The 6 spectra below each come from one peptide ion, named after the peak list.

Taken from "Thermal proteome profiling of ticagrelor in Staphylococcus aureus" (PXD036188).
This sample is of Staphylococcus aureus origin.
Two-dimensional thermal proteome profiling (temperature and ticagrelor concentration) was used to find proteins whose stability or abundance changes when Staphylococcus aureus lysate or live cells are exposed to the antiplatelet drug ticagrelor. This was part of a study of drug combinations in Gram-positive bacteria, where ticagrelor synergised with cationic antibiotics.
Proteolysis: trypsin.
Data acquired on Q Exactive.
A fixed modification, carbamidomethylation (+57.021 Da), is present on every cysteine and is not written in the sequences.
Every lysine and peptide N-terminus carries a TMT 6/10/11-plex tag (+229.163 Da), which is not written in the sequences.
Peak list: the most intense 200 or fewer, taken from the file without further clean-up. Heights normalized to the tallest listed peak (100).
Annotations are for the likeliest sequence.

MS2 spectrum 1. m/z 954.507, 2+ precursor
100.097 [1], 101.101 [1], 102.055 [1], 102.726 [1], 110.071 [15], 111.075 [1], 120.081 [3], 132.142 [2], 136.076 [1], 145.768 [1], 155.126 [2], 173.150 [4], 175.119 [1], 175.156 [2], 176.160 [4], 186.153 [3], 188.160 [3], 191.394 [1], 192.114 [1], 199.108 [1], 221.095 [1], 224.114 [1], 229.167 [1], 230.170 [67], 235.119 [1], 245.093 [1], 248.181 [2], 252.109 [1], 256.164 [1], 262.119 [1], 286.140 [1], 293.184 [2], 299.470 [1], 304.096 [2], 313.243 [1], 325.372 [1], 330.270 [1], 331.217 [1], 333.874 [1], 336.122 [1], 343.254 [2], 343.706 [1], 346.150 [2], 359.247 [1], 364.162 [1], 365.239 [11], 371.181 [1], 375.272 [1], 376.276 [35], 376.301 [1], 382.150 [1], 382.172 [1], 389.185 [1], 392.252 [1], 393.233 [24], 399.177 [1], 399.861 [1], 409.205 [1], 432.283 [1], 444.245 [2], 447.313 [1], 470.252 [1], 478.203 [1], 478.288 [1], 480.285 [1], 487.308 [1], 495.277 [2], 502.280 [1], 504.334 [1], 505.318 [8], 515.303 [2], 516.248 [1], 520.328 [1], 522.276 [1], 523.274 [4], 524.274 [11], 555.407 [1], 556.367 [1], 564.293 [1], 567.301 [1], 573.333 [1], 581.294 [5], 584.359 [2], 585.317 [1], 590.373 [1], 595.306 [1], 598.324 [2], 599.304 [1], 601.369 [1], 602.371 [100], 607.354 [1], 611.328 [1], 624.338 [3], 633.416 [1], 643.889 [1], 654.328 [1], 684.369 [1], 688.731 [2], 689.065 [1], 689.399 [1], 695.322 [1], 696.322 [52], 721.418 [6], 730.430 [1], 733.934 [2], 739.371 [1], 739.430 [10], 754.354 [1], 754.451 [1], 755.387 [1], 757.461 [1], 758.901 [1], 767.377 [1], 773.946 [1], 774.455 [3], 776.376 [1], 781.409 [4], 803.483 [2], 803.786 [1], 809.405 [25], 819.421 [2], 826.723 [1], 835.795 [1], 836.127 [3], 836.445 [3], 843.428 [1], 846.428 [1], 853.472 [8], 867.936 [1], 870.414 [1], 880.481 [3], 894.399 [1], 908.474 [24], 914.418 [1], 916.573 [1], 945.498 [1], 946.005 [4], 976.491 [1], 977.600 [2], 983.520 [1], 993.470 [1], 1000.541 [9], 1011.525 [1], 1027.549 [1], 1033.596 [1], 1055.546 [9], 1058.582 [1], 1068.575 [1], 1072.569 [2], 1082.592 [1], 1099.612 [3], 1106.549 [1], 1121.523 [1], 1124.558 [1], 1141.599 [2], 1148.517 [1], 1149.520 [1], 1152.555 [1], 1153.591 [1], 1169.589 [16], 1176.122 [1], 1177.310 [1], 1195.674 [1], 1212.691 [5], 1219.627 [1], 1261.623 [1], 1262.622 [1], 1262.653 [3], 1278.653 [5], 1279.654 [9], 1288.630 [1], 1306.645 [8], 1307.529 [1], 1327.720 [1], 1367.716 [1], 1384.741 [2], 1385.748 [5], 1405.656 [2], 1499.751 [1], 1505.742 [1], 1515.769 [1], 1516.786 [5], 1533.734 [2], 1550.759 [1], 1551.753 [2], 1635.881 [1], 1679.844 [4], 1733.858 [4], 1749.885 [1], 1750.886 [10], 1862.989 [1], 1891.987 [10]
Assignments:
ion	m/z
y1 +K	376.276
y2 +E	505.318
y3 +P	602.371
y4 +H	739.430
y5 +N	853.472
y6 +F	1000.541
y7 +V	1099.612
y8 +L	1212.691
y9 +D	1327.720
y10 +G	1384.741
y11 +M	1515.769
b1 +Y	393.233
b2 +M	524.274
b3 +G	581.294
b4 +D	696.322
b5 +L	809.405
b6 +V	908.474
b7 +F	1055.546
b8 +N	1169.589
b9 +H	1306.645
y1-NH3	359.247
y2-H2O	487.308
y3-H2O	584.359
y4-H2O	721.418
y5-NH3	836.445
y6-NH3	983.520
y7-NH3	1082.592
y8-NH3	1195.674
y10-NH3	1367.716
b8-NH3	1152.555
b9-H2O	1288.630
a1	365.239
a5	781.409
a6	880.481
a7	1027.549
a9	1278.653
prec-H2O²⁺	945.498
internal-NH-CO	224.114
internal-HP	235.119
internal-NH	252.109
internal-FN	262.119
internal-GDL	286.140
internal-MGD	304.096
internal-HPE-H2O	346.150
internal-HPE	364.162
internal-FNH	399.177
internal-NHPE	478.203
imm. E	102.055
imm. H	110.071
imm. F	120.081
imm. Y	136.076
cleaved tag	230.170
imm. H 13C	111.075
Plausible peptides:
1) YMGDLVFNHPEK 99%
Modified residues: only the fixed ones; Chemical formula: C82[13C]8H136N18[15N]2O23S; Backbone bonds with an ion: 11 of 11; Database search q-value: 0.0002; Organism: Staphylococcus aureus; Precursor neutral mass: 1906.999 Da

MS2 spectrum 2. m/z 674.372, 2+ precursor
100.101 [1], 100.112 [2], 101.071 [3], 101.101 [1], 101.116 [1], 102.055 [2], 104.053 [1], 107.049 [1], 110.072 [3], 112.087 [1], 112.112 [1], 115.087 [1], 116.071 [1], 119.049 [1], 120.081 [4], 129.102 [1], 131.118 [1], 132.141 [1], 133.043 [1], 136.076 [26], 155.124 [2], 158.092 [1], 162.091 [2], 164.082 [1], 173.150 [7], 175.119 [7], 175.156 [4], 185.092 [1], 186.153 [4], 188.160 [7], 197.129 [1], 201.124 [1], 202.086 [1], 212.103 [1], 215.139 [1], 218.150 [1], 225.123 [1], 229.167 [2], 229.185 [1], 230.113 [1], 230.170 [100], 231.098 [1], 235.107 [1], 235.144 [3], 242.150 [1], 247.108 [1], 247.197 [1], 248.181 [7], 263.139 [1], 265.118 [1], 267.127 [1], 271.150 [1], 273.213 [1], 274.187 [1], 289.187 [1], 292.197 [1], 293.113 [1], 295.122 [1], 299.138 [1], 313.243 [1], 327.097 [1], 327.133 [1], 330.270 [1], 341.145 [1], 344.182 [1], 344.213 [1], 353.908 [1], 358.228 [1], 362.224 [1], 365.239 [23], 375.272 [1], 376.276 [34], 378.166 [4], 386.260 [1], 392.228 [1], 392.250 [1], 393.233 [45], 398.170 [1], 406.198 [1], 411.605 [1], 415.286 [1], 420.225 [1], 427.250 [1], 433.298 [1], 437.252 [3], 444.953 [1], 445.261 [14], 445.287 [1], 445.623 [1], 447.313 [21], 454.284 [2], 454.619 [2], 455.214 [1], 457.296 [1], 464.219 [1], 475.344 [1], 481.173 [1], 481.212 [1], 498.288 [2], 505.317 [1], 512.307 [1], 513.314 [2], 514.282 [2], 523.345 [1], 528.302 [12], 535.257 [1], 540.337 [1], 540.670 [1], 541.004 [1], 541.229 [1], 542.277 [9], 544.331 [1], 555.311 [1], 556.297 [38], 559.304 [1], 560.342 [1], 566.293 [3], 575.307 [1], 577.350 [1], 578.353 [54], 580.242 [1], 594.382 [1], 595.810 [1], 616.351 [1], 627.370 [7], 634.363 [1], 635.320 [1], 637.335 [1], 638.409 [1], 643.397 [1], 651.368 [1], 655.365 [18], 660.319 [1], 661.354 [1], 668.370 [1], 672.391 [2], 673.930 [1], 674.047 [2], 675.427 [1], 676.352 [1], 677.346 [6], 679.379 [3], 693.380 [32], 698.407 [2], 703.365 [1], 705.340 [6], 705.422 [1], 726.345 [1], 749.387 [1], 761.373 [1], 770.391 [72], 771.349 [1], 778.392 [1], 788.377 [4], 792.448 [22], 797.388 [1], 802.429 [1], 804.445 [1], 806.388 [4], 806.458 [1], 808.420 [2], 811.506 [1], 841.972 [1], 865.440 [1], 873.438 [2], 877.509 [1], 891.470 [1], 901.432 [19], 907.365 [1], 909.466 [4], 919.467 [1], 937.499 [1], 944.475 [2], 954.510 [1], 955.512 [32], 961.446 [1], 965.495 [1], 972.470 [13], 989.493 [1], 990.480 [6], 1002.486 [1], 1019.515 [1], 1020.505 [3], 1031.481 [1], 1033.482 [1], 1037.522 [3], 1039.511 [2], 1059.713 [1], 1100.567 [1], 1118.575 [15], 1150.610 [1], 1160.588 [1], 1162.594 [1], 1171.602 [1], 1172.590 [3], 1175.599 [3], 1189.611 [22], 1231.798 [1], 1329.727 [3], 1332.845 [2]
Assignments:
ion	m/z
y1 +K	376.276
y2 +A	447.313
y3 +M	578.353
y4 +D	693.380
y5 +V	792.448
y6 +Y	955.512
b1 +Y	393.233
b2 +Y	556.297
b3 +V	655.365
b4 +D	770.391
b5 +M	901.432
b6 +A	972.470
y3-H2O	560.342
y4-NH3	676.352
y6-H2O	937.499
a1	365.239
a2	528.302
a3	627.370
a5	873.438
a6	944.475
internal-YV-CO	235.144
internal-YV	263.139
internal-YVD	378.166
imm. M	104.053
imm. Y	136.076
cleaved tag	230.170
Plausible peptides:
1) YYVDMAK 99%
Modified residues: only the fixed ones; Chemical formula: C57[13C]8H100N10[15N]2O16S; Backbone bonds with an ion: 6 of 6; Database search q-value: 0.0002; Precursor neutral mass: 1346.729 Da

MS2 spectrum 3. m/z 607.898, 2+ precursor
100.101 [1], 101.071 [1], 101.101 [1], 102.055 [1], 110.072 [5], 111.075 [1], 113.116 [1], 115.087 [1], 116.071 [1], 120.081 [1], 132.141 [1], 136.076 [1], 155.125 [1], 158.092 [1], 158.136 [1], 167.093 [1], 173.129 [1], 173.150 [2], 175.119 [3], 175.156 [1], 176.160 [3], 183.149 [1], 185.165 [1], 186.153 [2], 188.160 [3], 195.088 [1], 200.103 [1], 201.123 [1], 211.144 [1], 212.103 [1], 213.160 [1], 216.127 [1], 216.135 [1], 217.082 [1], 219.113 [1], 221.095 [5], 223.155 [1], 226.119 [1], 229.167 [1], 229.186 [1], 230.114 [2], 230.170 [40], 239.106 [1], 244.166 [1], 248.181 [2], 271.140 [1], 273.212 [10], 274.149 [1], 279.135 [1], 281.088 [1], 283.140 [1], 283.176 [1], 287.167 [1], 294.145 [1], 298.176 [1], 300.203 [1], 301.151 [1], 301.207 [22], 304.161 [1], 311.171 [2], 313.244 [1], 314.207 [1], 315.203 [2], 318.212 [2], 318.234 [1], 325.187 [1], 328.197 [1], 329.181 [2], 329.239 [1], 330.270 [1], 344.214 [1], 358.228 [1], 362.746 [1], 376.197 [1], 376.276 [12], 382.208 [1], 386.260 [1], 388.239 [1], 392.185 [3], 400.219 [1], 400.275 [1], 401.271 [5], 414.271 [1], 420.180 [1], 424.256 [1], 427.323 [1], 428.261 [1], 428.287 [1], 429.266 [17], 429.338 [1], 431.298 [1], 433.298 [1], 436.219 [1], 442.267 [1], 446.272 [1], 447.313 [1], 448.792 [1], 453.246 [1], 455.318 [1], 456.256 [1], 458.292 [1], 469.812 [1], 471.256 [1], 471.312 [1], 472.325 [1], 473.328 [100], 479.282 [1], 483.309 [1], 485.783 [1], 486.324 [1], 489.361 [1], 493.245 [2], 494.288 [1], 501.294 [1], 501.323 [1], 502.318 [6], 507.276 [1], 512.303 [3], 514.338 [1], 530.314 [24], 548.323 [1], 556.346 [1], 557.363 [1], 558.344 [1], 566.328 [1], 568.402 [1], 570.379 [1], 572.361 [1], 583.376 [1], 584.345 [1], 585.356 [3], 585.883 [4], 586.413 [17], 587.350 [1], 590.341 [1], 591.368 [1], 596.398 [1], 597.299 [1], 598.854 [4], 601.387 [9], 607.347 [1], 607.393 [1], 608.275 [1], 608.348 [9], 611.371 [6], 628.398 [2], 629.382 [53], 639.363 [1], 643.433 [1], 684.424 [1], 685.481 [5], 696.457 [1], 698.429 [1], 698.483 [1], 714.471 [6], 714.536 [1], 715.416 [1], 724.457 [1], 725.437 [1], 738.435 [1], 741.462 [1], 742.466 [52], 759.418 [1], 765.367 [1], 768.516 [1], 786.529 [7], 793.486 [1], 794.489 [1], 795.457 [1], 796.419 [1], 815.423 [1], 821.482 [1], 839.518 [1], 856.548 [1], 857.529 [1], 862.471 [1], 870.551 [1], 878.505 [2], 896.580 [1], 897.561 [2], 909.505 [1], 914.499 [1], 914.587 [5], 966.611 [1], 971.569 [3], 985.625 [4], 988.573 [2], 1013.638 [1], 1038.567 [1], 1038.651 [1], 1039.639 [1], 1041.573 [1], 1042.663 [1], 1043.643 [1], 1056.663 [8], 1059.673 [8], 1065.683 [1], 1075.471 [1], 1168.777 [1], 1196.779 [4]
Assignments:
ion	m/z
y1 +K	376.276
y2 +P	473.328
y3 +I	586.413
y4 +V	685.481
y5 +T	786.529
y6 +Q	914.587
b1 +A	301.207
b2 +Q	429.266
b3 +T	530.314
b4 +V	629.382
b5 +I	742.466
b6 +P	839.518
y2-H2O	455.318
y3-H2O	568.402
y5-H2O	768.516
y6-H2O	896.580
y6-NH3	897.561
y6-H2O²⁺	448.792
b3-H2O	512.303
b4-H2O	611.371
b5-H2O	724.457
b5-NH3	725.437
a1	273.212
a2	401.271
a3	502.318
a4	601.387
a5	714.471
internal-TV-CO	173.129
internal-IP-CO	183.149
internal-VI-CO	185.165
internal-TV	201.123
internal-IP	211.144
internal-QT-H2O	212.103
internal-VI	213.160
internal-QT	230.114
internal-QTV-H2O	311.171
internal-TVI	314.207
internal-QTV	329.181
internal-QTVI	442.267
imm. Q	101.071
cleaved tag	230.170
Plausible peptides:
1) AQTVIPK 99%
Modified residues: only the fixed ones; Chemical formula: C50[13C]8H101N11[15N]2O14; Backbone bonds with an ion: 6 of 6; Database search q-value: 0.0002; Organism: Staphylococcus aureus; Precursor neutral mass: 1213.781 Da

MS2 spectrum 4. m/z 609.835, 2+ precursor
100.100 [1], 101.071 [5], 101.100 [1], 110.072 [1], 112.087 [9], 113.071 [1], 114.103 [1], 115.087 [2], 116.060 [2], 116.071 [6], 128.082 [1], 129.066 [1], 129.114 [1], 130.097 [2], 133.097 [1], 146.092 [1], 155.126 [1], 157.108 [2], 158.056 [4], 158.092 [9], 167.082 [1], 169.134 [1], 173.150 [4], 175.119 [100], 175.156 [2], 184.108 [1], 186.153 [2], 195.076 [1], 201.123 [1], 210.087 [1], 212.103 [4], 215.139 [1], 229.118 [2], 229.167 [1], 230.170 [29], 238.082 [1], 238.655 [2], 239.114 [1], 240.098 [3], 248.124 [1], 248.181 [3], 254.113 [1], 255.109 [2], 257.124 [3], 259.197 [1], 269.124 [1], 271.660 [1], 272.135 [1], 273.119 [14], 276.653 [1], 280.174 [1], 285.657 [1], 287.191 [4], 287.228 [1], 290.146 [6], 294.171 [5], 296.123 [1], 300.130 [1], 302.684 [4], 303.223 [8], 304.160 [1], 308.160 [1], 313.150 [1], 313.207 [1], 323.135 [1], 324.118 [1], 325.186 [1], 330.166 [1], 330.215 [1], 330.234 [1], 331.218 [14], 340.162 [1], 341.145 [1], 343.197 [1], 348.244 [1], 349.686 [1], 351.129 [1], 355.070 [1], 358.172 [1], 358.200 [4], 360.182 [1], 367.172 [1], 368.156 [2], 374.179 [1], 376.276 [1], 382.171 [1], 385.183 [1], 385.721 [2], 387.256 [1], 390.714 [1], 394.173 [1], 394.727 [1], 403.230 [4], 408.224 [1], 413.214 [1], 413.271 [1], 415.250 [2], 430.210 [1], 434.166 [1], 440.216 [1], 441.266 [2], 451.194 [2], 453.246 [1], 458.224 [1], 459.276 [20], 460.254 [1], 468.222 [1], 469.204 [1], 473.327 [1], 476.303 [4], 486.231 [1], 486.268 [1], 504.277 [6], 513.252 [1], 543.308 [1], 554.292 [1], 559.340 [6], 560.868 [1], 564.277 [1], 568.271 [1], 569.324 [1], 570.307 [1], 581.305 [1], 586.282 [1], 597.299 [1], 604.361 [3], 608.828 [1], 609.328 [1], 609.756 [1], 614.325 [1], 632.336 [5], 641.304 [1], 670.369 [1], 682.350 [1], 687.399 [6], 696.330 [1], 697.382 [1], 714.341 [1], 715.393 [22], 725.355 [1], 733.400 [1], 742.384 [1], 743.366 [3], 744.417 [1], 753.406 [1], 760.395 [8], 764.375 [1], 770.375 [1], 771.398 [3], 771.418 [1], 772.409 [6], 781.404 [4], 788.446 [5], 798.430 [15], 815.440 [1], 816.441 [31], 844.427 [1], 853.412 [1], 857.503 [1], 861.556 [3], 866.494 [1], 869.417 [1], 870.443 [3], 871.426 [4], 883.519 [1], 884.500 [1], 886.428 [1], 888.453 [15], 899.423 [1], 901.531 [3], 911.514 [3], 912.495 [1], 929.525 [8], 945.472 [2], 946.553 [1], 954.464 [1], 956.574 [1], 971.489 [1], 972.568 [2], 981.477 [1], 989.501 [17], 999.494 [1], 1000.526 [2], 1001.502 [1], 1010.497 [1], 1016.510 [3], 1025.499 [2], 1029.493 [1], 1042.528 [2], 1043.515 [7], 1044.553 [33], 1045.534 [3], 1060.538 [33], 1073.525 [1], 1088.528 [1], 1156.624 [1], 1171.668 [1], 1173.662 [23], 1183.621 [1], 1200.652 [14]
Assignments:
ion	m/z
y1 +R	175.119
y2 +D	290.146
y3 +I	403.230
y4 +T	504.277
y5 +Q	632.336
y6 +Q	760.395
y7 +Q	888.453
b1 +T	331.218
b2 +Q	459.276
b4 +QQ	715.393
b5 +T	816.441
b6 +I	929.525
b7 +D	1044.553
y1-H2O	157.108
y1-NH3	158.092
y2-H2O	272.135
y2-NH3	273.119
y4-H2O	486.268
y5-H2O	614.325
y5-NH3²⁺	308.160
y6-H2O	742.384
y6-NH3	743.366
y7-H2O	870.443
y7-NH3	871.426
b2-H2O	441.266
b3-H2O	569.324
b3-NH3	570.307
b4-H2O	697.382
b5-H2O	798.430
b6-H2O	911.514
b6-NH3	912.495
a1	303.223
a3	559.340
a4	687.399
a5	788.446
a6	901.531
internal-ID-CO	201.123
internal-TI	215.139
internal-ID	229.118
internal-QQ	257.124
internal-QTI-H2O	325.186
internal-TID	330.166
internal-QQT-H2O	340.162
internal-QTI	343.197
internal-QQT	358.172
internal-QQQ	385.183
internal-QTID	458.224
internal-QQQT	486.231
imm. Q	101.071
imm. R-NH3	112.087
imm. R	129.114
cleaved tag	230.170
Plausible peptides:
1) TQQQTIDR 99%
Modified residues: only the fixed ones; Chemical formula: C47[13C]4H88N15[15N]O18; Backbone bonds with an ion: 7 of 7; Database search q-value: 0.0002; Precursor neutral mass: 1217.655 Da

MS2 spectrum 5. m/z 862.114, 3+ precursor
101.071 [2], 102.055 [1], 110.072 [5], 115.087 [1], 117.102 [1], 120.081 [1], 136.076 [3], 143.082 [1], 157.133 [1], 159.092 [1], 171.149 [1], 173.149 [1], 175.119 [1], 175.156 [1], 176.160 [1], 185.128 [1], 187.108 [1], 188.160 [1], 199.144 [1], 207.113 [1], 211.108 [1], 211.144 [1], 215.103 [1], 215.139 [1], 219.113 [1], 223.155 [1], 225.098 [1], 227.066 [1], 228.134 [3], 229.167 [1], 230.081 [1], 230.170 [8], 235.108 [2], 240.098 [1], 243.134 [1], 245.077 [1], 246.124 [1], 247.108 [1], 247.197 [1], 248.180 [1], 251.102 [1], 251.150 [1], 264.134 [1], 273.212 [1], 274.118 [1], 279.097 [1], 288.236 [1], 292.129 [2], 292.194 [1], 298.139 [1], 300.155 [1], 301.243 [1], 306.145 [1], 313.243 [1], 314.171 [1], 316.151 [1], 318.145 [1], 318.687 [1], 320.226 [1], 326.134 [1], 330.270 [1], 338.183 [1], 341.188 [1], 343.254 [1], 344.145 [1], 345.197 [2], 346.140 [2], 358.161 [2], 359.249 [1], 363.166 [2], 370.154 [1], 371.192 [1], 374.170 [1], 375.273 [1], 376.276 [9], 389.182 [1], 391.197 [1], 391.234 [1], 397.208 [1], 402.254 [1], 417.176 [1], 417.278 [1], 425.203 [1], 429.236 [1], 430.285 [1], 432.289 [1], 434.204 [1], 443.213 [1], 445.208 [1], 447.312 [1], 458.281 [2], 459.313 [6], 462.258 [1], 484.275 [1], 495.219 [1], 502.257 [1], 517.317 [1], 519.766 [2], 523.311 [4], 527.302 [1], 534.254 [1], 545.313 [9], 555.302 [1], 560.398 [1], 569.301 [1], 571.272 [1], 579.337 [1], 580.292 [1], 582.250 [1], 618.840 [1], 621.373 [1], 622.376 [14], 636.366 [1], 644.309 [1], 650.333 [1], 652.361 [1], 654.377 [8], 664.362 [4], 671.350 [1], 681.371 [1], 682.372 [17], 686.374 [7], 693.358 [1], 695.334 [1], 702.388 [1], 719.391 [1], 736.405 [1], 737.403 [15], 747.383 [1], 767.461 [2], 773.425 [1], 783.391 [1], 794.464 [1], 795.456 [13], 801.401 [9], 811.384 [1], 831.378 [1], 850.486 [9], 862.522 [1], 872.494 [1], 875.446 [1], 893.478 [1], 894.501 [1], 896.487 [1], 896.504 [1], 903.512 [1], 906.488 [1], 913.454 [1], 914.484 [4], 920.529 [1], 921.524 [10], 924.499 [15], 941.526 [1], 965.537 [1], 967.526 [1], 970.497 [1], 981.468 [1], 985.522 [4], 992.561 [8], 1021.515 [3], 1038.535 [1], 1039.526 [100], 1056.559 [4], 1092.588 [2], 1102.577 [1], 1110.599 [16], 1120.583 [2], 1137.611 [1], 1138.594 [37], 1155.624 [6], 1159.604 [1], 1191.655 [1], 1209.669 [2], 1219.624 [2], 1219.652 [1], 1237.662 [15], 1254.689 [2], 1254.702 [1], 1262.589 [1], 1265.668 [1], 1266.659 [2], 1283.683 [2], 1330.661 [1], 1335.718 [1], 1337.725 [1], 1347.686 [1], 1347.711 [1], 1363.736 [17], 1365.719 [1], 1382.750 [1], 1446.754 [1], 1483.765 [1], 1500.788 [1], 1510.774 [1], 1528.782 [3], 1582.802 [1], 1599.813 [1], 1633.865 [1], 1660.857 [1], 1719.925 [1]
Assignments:
ion	m/z
y1 +K	376.276
y2 +M[+15.9949]	523.311
y3 +Y	686.374
y4 +D	801.401
y5 +I	914.484
y6 +A	985.522
y7 +A	1056.559
y8 +Y	1219.624
y9 +Q	1347.686
y10 +V	1446.754
y12 +DV	1660.857
y17²⁺	1120.583
y17³⁺	747.383
b1 +D	345.197
b2 +L	458.281
b3 +S	545.313
b4 +H	682.372
b5 +I	795.456
b6 +E	924.499
b7 +D	1039.526
b8 +V	1138.594
b9 +V	1237.662
b10 +Q	1365.719
b11 +Y	1528.782
b12 +A	1599.813
y1-NH3	359.249
y2-CH4SO	459.313
y3-CH4SO	622.376
y4-CH4SO	737.403
y4-H2O	783.391
y5-CH4SO	850.486
y6-CH4SO	921.524
y7-CH4SO	992.561
y8-CH4SO	1155.624
y9-CH4SO	1283.683
y9-NH3	1330.661
y10-CH4SO	1382.750
b3-H2O	527.302
b4-H2O	664.362
b6-H2O	906.488
b7-H2O	1021.515
b9-H2O	1219.652
b10-H2O	1347.711
b11-H2O	1510.774
b12-NH3	1582.802
a2	430.285
a3	517.317
a4	654.377
a5	767.461
a6	896.504
a8	1110.599
a9	1209.669
a10	1337.725
a11	1500.788
internal-AA-CO	115.087
internal-AA	143.082
internal-AI-CO	157.133
internal-VV-CO	171.149
internal-AI	185.128
internal-DV-CO	187.108
internal-VV	199.144
internal-YA-CO	207.113
internal-DV	215.103
internal-IE-CO	215.139
internal-HI-CO	223.155
internal-SH	225.098
internal-ED-H2O	227.066
internal-VQ	228.134
internal-YA	235.108
internal-IE	243.134
internal-ED	245.077
internal-DY-CO	251.102
internal-HI	251.150
internal-QY-CO	264.134
internal-DY	279.097
internal-QY	292.129
internal-AID	300.155
internal-YAA	306.145
internal-DVV	314.171
internal-EDV-H2O	326.134
internal-LSH	338.183
internal-EDV	344.145
internal-IED	358.161
internal-QYA	363.166
internal-AAID	371.192
internal-VQY	391.197
internal-QYAA	434.204
internal-EDVV	443.213
internal-HIED	495.219
imm. Q	101.071
imm. E	102.055
imm. H	110.072
imm. Y	136.076
cleaved tag	230.170
Plausible peptides:
1) DLSHIEDVVQYAAIDYM[+15.9949]K 99%
Modified residues: oxidation on M17; Chemical formula: C110[13C]8H184N24[15N]2O36S; Backbone bonds with an ion: 17 of 17; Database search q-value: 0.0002; Precursor neutral mass: 2583.320 Da

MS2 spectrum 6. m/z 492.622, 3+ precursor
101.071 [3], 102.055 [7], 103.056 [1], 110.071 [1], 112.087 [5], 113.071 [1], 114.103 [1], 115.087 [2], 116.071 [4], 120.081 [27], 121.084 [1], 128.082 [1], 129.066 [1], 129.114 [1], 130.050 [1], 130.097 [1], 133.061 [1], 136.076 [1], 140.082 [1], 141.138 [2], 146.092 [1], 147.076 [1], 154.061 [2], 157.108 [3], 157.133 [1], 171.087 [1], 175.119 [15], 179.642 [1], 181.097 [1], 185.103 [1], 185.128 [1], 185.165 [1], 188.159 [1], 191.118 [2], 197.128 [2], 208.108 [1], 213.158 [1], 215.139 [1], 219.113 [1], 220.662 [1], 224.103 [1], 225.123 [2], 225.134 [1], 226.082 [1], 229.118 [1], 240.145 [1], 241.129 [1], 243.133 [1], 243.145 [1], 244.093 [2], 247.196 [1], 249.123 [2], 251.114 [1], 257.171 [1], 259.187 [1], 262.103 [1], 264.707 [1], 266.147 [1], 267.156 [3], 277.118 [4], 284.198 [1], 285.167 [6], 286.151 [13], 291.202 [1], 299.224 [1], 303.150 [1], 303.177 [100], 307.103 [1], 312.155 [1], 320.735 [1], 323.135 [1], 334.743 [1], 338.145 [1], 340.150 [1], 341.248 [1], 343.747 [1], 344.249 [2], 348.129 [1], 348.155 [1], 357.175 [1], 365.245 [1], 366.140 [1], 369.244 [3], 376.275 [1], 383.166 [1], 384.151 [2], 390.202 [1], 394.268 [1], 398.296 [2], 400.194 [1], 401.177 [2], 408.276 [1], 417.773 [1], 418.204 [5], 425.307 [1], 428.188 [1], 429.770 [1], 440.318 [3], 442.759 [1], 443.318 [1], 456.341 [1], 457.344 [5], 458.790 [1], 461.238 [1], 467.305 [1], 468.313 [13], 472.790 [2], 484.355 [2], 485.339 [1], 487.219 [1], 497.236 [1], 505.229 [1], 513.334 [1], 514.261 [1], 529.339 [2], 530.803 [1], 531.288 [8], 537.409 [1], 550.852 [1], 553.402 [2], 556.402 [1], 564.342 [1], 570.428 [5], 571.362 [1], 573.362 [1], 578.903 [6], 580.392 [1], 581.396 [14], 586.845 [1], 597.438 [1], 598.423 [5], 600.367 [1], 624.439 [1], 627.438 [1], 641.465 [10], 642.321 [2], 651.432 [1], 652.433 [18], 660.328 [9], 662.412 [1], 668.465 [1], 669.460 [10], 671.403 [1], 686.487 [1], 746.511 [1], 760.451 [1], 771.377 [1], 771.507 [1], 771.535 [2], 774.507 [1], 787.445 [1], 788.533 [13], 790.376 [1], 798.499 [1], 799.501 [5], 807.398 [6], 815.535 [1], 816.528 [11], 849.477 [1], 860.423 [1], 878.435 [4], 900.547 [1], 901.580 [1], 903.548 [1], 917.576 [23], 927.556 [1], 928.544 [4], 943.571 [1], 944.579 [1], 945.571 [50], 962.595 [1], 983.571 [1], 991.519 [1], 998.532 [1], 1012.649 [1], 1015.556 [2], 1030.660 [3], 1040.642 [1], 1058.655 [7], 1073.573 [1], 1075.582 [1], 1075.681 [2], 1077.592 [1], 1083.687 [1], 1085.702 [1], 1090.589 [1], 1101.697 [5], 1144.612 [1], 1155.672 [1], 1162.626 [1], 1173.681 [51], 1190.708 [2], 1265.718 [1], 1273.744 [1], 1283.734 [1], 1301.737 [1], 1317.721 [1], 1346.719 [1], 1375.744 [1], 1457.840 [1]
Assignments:
ion	m/z
y1 +R	175.119
y2 +Q	303.177
y3 +D	418.204
y4 +I	531.288
y4²⁺	266.147
y5 +E	660.328
y6 +F	807.398
y7 +A	878.435
y8 +L	991.519
y9 +V	1090.589
b2 +RV	485.339
b3 +L	598.423
b4 +A	669.460
b5 +F	816.528
b6 +E	945.571
b7 +I	1058.655
b8 +D	1173.681
b9 +Q	1301.737
y1-H2O	157.108
y2-H2O	285.167
y2-NH3	286.151
y3-H2O	400.194
y3-NH3	401.177
y4-NH3	514.261
y5-H2O	642.321
y6-NH3	790.376
y7-H2O	860.423
b2-NH3	468.313
b3-NH3	581.396
b3-NH3²⁺	291.202
b4-NH3	652.433
b5-NH3	799.501
b6-H2O	927.556
b6-NH3	928.544
b7-H2O	1040.642
b8-H2O	1155.672
b9-H2O	1283.734
a2	457.344
a3	570.428
a4	641.465
a5	788.533
a6	917.576
a7	1030.660
a9	1273.744
internal-LA-CO	157.133
internal-LA	185.128
internal-VL-CO	185.165
internal-AF-CO	191.118
internal-VL	213.158
internal-EI-CO	215.139
internal-AF	219.113
internal-EI-H2O	225.123
internal-ID	229.118
internal-EI	243.133
internal-DQ	244.093
internal-FE-CO	249.123
internal-FE	277.118
internal-VLA	284.198
internal-AFE	348.155
internal-IDQ	357.175
internal-FEI	390.202
internal-LAFE	461.238
internal-FEID	505.229
imm. Q	101.071
imm. E	102.055
imm. R-NH3	112.087
imm. F	120.081
imm. R	129.114
imm. F 13C	121.084
Plausible peptides:
1) RVLAFEIDQR 99%
Modified residues: only the fixed ones; Chemical formula: C63[13C]4H111N18[15N]O18; Backbone bonds with an ion: 9 of 9; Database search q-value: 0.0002; Organism: Staphylococcus aureus; Precursor neutral mass: 1474.844 Da